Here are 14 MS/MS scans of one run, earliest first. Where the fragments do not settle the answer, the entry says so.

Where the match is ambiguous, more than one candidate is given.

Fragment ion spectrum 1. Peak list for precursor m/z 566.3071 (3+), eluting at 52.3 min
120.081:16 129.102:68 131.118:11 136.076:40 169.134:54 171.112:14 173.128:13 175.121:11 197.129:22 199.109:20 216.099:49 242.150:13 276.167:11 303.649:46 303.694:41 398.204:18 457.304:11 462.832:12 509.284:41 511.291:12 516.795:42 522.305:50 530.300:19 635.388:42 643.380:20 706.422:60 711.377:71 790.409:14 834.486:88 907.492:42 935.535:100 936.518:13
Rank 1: IPATIFM[Oxidation]PVTTPHQK (strong)
Monoisotopic mass: 1695.9018 Da
Taxon: Streptococcus mutans
Identified fragments: Imm-F at 120.081; y1-H2O at 129.102; y4 at 509.284; b6 at 643.380; y6 at 711.377; b7 at 790.409; y8 at 907.492
Probable second peptide in the scan: VPTQAILAYR [z=2] - b2 at 197.129; y4 at 522.305; y5 at 635.388; y6 at 706.422; y7 at 834.486; y8 at 935.535

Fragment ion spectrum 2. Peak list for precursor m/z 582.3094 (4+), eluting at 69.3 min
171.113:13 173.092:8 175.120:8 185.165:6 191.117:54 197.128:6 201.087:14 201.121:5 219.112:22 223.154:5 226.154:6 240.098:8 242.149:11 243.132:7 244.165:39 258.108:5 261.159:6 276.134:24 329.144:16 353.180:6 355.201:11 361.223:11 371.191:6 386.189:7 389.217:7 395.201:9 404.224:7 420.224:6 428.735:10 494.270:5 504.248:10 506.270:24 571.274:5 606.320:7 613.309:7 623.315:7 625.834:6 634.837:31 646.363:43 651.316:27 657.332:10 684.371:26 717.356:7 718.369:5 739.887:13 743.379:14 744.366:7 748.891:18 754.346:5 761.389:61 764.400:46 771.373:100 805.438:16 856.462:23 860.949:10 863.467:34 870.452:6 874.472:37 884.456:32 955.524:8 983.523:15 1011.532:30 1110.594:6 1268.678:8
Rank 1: M[Oxidation]KLAVITDSSVYLPQDFVQR (very weak) / AFGIAEQLEVGTVHINNKTQR selected as M+1 (very weak) / M[Oxidation]KLAVITDSSVYLQPDFVQR (very weak)
Identified fragments for the leading candidate: y1 at 175.120; b2 at 276.134; a3 at 361.223; b3 at 389.217; y15++ at 884.456
Probable second peptide in the scan: SAIRDNNIVIFMEPK [z=3] - y2 at 244.165; y4 at 504.248; y5 at 651.316; b6 at 657.332; y6 at 764.400; b7 at 771.373; y7 at 863.467; b9 at 983.523

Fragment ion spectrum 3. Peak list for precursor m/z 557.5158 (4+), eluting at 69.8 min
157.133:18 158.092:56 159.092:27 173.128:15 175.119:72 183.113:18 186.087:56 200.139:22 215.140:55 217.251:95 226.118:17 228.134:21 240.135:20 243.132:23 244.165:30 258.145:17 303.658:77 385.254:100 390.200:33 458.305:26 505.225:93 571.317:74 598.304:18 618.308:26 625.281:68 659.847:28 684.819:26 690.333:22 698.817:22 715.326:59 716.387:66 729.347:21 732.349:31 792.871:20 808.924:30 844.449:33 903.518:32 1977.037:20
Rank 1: KFANYWMHNGFVNIDNEK (strong)
Monoisotopic mass: 2226.0317 Da
Taxon: Streptococcus mutans
Identified fragments: Imm-W at 159.092; y2-H2O at 258.145; b5-H2O++ at 303.658; y3 at 390.200; y4 at 505.225; y5 at 618.308; b10++ at 625.281; b11++ at 698.817; y6-NH3 at 715.326; y6 at 732.349

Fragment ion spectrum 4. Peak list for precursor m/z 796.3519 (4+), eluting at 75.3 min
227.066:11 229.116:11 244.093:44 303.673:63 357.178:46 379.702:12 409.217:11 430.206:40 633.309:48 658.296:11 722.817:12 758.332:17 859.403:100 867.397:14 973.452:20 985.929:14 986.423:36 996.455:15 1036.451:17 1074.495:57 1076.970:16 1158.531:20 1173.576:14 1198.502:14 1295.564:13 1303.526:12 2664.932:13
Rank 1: IDQFNGLENC[Carbamidomethyl]FEYHNQVTNPESHFSR (strong)
Monoisotopic mass: 3181.3948 Da
Taxon: Streptococcus mutans
Identified fragments: b2 at 229.116; internal-DQ at 244.093; b3 at 357.178; y3 at 409.217; y7++ at 430.206; y5 at 633.309; b6-NH3 at 658.296; y7 at 859.403; y8 at 973.452; y16++ at 996.455; y9 at 1074.495; y10 at 1173.576

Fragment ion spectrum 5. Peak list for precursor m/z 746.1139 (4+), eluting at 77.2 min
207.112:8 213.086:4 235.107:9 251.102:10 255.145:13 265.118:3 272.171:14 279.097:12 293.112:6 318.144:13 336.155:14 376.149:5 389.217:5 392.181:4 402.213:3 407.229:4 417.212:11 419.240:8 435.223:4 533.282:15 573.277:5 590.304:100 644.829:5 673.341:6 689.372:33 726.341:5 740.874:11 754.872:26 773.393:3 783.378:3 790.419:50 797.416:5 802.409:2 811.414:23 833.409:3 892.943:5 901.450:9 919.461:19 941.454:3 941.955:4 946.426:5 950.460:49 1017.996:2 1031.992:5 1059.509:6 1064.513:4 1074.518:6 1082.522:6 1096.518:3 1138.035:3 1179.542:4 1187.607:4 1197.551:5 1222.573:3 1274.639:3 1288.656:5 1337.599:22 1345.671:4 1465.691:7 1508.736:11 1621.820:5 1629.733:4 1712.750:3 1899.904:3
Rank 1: YATVKPIRDEDGYIYDYETVGNFPR (very strong)
Monoisotopic mass: 2980.4243 Da
Taxon: Streptococcus mutans
Identified fragments: a2 at 207.112; b2 at 235.107; internal-YD-CO at 251.102; y2-NH3 at 255.145; internal-YE-CO at 265.118; y2 at 272.171; internal-YD at 279.097; internal-YE at 293.112; b3-H2O at 318.144; b3 at 336.155; internal-IYD at 392.181; y3-NH3 at 402.213; a4 at 407.229; b4-H2O at 417.212; y3 at 419.240; b4 at 435.223; y4 at 533.282; y5-NH3 at 573.277; y5 at 590.304; b11++ at 644.829; b12++ at 673.341; y6 at 689.372; internal-PIRDED at 726.341; b13++ at 754.872; y7-NH3 at 773.393; y7 at 790.419; b14-H2O++ at 802.409; b14++ at 811.414; b15++ at 892.943; y8-H2O at 901.450; y8 at 919.461; b16-H2O++ at 941.454; b16-H2O++ M+1 at 941.955; b16++ at 950.460; b17++ at 1031.992; y9-H2O at 1064.513; y9 at 1082.522; b18++ at 1096.518; b19-H2O++ at 1138.035; y10-H2O at 1179.542; y10 at 1197.551; b11 at 1288.656; b12 at 1345.671; b13 at 1508.736; b14 at 1621.820; b16 at 1899.904

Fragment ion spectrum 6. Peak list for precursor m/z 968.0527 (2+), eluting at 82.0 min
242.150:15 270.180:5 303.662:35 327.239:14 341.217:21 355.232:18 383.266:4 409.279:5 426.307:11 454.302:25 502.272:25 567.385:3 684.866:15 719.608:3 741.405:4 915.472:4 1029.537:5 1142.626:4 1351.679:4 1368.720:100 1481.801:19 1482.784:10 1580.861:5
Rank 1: AIGLVIPELNGKLDGAAQR (strong)
Monoisotopic mass: 1934.0949 Da
Taxon: Streptococcus mutans
Identified fragments: b3 at 242.150; internal-GLV at 270.180; a4 at 327.239; b4 at 355.232; internal-IGLV at 383.266; a5 at 426.307; b5 at 454.302; y5 at 502.272; b6 at 567.385; y13++ at 684.866; y14++ at 741.405; y10 at 1029.537; y11 at 1142.626; y13 at 1368.720; y14 at 1481.801; y15 at 1580.861

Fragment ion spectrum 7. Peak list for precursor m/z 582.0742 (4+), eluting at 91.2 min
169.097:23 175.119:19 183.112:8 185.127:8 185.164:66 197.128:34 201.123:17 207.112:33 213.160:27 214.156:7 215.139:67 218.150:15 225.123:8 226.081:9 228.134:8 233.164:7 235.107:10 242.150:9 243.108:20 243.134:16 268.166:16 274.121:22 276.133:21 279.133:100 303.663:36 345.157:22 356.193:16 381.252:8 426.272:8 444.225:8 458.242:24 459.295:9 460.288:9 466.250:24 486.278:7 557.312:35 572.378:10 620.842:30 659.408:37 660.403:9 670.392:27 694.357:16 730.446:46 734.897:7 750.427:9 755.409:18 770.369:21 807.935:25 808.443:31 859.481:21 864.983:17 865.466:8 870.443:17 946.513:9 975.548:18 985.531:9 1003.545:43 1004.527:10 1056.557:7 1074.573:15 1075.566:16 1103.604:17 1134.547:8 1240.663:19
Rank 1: ELLNQIFQVHQTVRPDLFK (strong)
Monoisotopic mass: 2324.2641 Da
Identified fragments: a2 at 215.139; b2-H2O at 225.123; b2 at 243.134; y10++ at 620.842; y13++ at 807.935; y13++ M+1 at 808.443; y8 at 975.548; y16++ at 985.531; y9 at 1103.604; y10 at 1240.663

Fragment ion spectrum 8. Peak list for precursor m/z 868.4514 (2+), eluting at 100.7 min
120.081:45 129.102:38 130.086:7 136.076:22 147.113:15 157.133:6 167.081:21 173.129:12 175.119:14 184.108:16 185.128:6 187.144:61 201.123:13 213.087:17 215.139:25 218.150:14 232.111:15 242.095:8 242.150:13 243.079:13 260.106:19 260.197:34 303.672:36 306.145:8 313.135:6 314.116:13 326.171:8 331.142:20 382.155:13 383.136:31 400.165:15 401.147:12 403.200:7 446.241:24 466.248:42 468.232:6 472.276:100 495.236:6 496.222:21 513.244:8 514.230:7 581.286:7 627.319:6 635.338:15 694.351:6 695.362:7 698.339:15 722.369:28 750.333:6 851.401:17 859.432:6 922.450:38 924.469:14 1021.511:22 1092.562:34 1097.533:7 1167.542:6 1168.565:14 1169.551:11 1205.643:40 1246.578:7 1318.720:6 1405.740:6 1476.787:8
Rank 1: QMASILAVAESYPDLK (very strong)
Monoisotopic mass: 1734.8862 Da
Taxon: Streptococcus mutans
Identified fragments: y1-H2O at 129.102; y1-NH3 at 130.086; Imm-Y at 136.076; y1 at 147.113; internal-LA-CO at 157.133; internal-SI-CO at 173.129; internal-LA at 185.128; internal-SI at 201.123; internal-PD at 213.087; a2 at 232.111; b2-H2O at 242.095; internal-AVA at 242.150; b2-NH3 at 243.079; b2 at 260.106; y2 at 260.197; b3-H2O at 313.135; b3-NH3 at 314.116; internal-PDL at 326.171; b3 at 331.142; b4-H2O at 400.165; b4-NH3 at 401.147; internal-MASI at 403.200; y4 at 472.276; b5-H2O at 513.244; b5-NH3 at 514.230; b6-NH3 at 627.319; y5 at 635.338; y6 at 722.369; y8 at 922.450; y9 at 1021.511; y10 at 1092.562; y11 at 1205.643; y12 at 1318.720; y13 at 1405.740; y14 at 1476.787

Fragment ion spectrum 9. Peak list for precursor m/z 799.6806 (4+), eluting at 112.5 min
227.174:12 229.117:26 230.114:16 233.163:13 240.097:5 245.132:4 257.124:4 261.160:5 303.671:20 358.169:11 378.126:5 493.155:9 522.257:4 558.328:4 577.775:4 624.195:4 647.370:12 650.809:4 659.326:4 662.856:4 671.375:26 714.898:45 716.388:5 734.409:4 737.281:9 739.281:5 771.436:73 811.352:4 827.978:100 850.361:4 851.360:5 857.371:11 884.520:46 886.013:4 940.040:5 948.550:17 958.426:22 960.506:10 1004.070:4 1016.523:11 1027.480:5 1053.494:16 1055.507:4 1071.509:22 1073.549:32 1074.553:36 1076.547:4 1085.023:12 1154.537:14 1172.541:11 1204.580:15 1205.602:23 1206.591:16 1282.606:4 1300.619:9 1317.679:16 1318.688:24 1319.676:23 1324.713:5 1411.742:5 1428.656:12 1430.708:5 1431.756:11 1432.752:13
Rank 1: LFDTNHETITQQIILSPETEINTILRR (strong)
Monoisotopic mass: 3194.6935 Da
Taxon: Streptococcus mutans
Identified fragments: internal-II at 227.174; internal-TQ at 230.114; a2 at 233.163; internal-QQ at 257.124; b2 at 261.160; internal-TQQ at 358.169; y9++ at 558.328; b10-H2O++ at 577.775; b11++ at 650.809; y11-NH3++ at 662.856; y11++ at 671.375; y12++ at 714.898; y13++ at 771.436; y14++ at 827.978; b7 at 857.371; y15++ at 884.520; y16-NH3++ at 940.040; y16++ at 948.550; b8 at 958.426; y17-NH3++ at 1004.070; b9-H2O at 1053.494; b9 at 1071.509; b10-H2O at 1154.537; b11-H2O at 1282.606; b11 at 1300.619; y11-NH3 at 1324.713; y12-NH3 at 1411.742; b12 at 1428.656

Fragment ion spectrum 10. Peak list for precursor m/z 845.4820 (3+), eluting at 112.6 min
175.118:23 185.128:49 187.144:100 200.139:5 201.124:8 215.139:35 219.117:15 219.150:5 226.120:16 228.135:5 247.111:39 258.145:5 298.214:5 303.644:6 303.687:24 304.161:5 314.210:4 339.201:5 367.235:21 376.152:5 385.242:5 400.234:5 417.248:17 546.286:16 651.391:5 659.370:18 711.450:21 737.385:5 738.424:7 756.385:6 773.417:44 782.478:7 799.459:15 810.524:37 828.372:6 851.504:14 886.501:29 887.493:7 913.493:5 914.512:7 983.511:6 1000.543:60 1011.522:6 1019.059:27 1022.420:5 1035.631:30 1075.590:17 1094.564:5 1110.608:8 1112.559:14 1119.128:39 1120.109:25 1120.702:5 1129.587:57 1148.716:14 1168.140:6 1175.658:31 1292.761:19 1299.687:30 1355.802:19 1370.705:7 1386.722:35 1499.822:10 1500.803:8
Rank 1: ALLSIGRVPQLSGLENLNLELER (very strong)
Monoisotopic mass: 2533.4228 Da
Taxon: Streptococcus mutans
Identified fragments: y1 at 175.118; b2 at 185.128; internal-NL-CO at 200.139; internal-LS at 201.124; internal-PQ at 226.120; internal-NL at 228.135; internal-SIG at 258.145; b3 at 298.214; y2 at 304.161; internal-LLS at 314.210; internal-PQL at 339.201; b4-H2O at 367.235; b4 at 385.242; y3 at 417.248; y4 at 546.286; y5 at 659.370; b7 at 711.450; y6-NH3 at 756.385; y6 at 773.417; b8 at 810.524; y7 at 886.501; y8-NH3 at 983.511; y8 at 1000.543; y18++ at 1019.059; b10 at 1035.631; y19++ at 1075.590; y20-NH3++ at 1110.608; y9-NH3 at 1112.559; y20++ at 1119.128; y9 at 1129.587; b11 at 1148.716; y21++ at 1175.658; b13 at 1292.761; y11 at 1299.687; y12 at 1386.722; y13 at 1499.822

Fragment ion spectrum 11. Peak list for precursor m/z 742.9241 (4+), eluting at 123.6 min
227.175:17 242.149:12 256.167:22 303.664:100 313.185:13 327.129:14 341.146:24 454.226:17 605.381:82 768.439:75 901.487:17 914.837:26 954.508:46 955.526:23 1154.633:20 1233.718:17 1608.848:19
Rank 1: ILAQLPNRDVIKPQDLSLWYGLFLR (strong)
Monoisotopic mass: 2967.6698 Da
Taxon: Streptococcus mutans
Identified fragments: b2 at 227.175; internal-QL at 242.149; internal-LAQ at 313.185; internal-PQD at 341.146; internal-PQDL at 454.226; y5 at 605.381; y6 at 768.439; y23+++ at 914.837; y7 at 954.508; y9 at 1154.633; b11 at 1233.718

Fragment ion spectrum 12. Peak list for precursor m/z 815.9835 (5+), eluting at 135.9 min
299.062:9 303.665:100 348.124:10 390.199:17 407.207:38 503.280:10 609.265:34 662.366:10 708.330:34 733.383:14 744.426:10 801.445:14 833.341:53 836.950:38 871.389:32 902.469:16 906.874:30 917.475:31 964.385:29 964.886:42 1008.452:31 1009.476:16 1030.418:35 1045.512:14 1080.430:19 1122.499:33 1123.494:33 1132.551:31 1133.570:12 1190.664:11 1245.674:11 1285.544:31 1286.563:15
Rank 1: SAIPHGVAGDKVIQLGEMLTMDFGC[Carbamidomethyl]YYNHYVSDMTR (strong)
Monoisotopic mass: 4074.8737 Da
Taxon: Streptococcus mutans
Identified fragments: y3 at 407.207; y5 at 609.265; b7 at 662.366; y6 at 708.330; y13++ at 833.341; b17++ at 836.950; y7 at 871.389; b18++ at 902.469; y14++ at 906.874; y15++ at 964.385; y15++ M+1 at 964.886; y8 at 1008.452; y17++ at 1080.430; y9 at 1122.499; y9 M+1 at 1123.494; b13 at 1245.674; y10 at 1285.544

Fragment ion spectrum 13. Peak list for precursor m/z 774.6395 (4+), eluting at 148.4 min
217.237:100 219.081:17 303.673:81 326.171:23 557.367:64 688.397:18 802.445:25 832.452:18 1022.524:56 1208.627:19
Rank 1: SMIETLTDTPVELGIASEWGYNMPLLSK (weak)
Identified fragments: b2 at 219.081; internal-PVE at 326.171; y5 at 557.367; y6 at 688.397; y7 at 802.445; y9 at 1022.524; y10 at 1208.627

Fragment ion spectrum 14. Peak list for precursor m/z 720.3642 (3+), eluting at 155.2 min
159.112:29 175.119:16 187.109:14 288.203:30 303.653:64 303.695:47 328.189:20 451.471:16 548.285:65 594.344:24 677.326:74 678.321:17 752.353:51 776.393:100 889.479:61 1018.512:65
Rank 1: VDLVDDEELLELVEMEIR (strong)
Monoisotopic mass: 2158.0715 Da
Taxon: Streptococcus mutans
Identified fragments: y1 at 175.119; a2 at 187.109; y2 at 288.203; b3 at 328.189; y4 at 548.285; y5 at 677.326; y6 at 776.393; y7 at 889.479; y8 at 1018.512

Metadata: Source organism: Streptococcus mutans serotype C. Digestion enzyme: trypsin. Note that the instrument was Q Exactive HF.